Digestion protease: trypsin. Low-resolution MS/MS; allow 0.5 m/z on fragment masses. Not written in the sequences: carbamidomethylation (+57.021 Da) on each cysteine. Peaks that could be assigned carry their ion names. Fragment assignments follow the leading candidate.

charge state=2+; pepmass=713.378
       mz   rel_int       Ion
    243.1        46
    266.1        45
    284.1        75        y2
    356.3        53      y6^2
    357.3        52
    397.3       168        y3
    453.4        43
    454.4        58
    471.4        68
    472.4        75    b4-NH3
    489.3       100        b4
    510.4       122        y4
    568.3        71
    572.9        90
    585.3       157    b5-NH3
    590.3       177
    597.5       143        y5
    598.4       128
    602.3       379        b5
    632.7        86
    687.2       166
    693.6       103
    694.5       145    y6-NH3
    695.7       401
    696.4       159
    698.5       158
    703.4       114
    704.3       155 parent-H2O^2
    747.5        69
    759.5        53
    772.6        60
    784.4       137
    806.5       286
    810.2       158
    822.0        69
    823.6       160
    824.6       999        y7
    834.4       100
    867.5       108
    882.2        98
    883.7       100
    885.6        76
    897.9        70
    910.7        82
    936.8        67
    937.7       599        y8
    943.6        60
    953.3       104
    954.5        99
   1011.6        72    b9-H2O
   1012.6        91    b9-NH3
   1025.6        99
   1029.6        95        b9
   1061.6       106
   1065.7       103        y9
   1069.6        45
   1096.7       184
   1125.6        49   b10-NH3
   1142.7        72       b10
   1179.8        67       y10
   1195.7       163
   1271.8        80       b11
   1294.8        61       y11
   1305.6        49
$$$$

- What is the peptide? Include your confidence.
  MDNQLINSIIEK(+8.01) (confidence 99%)

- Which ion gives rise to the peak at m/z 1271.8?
  The identity of the m/z 1271.8 peak is b11: the first 11 residues (MDNQLINSIIE), charge 1+.

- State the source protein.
  S1 RNA binding domain protein (NWMN_1969, A0A0H3KHW5), residues 1 to 12.